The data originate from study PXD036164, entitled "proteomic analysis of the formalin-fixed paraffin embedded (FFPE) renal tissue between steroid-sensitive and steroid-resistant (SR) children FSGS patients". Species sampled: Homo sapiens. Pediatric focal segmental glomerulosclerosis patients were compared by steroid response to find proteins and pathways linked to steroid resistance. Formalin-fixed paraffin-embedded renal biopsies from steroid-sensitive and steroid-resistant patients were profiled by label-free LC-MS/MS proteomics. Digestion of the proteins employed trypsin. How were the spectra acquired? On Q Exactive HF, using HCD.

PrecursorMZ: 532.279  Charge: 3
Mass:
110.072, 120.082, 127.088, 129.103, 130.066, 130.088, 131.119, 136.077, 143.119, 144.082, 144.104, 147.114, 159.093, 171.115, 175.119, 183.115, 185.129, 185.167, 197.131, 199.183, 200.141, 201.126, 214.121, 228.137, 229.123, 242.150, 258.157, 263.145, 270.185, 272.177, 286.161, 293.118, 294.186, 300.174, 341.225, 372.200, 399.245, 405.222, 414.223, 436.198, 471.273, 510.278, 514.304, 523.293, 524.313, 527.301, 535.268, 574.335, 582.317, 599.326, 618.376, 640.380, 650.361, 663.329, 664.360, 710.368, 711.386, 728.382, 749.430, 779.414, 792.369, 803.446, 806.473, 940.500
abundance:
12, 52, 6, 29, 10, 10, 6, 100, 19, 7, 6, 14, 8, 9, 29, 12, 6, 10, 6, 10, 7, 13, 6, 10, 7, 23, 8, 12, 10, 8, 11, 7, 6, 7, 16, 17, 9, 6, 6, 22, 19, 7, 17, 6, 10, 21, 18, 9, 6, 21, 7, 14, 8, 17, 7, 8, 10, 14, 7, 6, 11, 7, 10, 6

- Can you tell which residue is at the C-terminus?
  The residue is arginine (R).

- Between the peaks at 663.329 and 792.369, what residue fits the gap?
  Taking the difference yields 129.040, in agreement with glutamate (E), residue mass 129.043.

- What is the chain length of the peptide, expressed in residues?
  The peptide is 12 residues long.

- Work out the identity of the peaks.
  136.077 (Imm-Y), 159.093 (Imm-W), 175.119 (y1), 242.150 (b2), 258.157 (y2-64), 341.225 (b3), 372.200 (y3-64), 436.198 (y3), 510.278 (b4-17), 527.301 (b4), 535.268 (y4), 599.326 (y5-64), 640.380 (b5), 663.329 (y5), 792.369 (y6), 803.446 (b6)

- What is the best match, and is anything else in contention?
  IQVWLYEQVNM[+15.9949]R
Match confidence: 99%